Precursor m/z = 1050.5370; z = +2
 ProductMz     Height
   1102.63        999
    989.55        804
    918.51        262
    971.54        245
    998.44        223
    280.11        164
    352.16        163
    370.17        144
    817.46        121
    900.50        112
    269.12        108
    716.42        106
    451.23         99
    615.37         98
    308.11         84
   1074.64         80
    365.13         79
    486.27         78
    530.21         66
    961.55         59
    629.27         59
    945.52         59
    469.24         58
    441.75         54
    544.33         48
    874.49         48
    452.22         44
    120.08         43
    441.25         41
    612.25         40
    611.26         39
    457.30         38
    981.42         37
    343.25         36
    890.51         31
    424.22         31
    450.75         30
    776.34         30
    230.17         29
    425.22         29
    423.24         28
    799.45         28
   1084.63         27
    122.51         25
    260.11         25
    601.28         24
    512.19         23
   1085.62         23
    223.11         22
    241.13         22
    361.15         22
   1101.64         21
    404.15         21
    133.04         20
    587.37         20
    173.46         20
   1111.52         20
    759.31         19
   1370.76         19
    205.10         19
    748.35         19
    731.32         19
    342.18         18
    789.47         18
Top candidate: [+229.1629]-INSATTTALPGNTVC[+57.0215]FGF (near certain)
Mods: a TMT 6/10/11-plex tag on the N-terminus and carbamidomethylation on C15 | Share of listed intensity explained: 80% | Cleavages seen: 14 of 17 | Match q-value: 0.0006 | Order not shown by the fragments: P10-N12, G17-F18
Explained peaks:
ion	m/z
imm(F)	120.08
imm(C(cam))	133.04
y2-H2O	205.10
y2	223.11
whole tag	230.17
int(VC[+57.0215])	260.11
int(PGN)	269.12
int(C[+57.0215]F-CO)	280.11
int(C[+57.0215]F)	308.11
b1	343.25
int(TVC[+57.0215])	361.15
int(C[+57.0215]FG)	365.13
y3	370.17
b2	457.30
int(PGNTV)	469.24
y4-H2O	512.19
y4	530.21
b3	544.33
b4	615.37
y5	629.27
b5	716.42
a6	789.47
b6-H2O	799.45
b6	817.46
a7	890.51
b7-H2O	900.50
b7	918.51
a8	961.55
b8-H2O	971.54
y9-NH3	981.42
b8	989.55
y9	998.44
a9	1074.64
b9-H2O	1084.63
b9	1102.63
y10	1111.52
b12	1370.76

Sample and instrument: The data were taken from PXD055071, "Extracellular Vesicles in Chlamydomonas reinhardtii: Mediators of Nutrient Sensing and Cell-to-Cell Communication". Derived from Chlamydomonas reinhardtii. Cells grown in TAP or nitrogen-free TAP under continuous light at 25 °C; extracellular vesicles isolated from culture medium and proteins analysed by LC-MS/MS on an Orbitrap Fusion. Recorded for this sample: material: extracellular vesicles from culture medium. Cleavage enzyme: trypsin. Note that the data were acquired on Orbitrap Fusion with HCD fragmentation.